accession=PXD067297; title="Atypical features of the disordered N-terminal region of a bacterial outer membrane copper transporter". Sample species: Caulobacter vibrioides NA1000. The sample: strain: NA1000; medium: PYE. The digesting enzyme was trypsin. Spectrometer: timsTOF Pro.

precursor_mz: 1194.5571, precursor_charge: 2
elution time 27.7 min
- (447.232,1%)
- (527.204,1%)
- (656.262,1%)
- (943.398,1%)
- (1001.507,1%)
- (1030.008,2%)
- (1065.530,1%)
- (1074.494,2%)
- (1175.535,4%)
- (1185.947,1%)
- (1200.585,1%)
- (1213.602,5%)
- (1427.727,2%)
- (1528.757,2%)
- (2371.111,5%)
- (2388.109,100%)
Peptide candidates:
1. AMEQQNGTTLTPDQAVEQGVDR 60%
Observed mass: 2387.100 Da
Ions assigned: 943.40: b9-H2O+, 1001.51: y9+, 1074.49: b10+, 1175.54: b11+, 1213.60: y11+, 1427.73: y13+, 1528.76: y14+, 2388.11: precursor+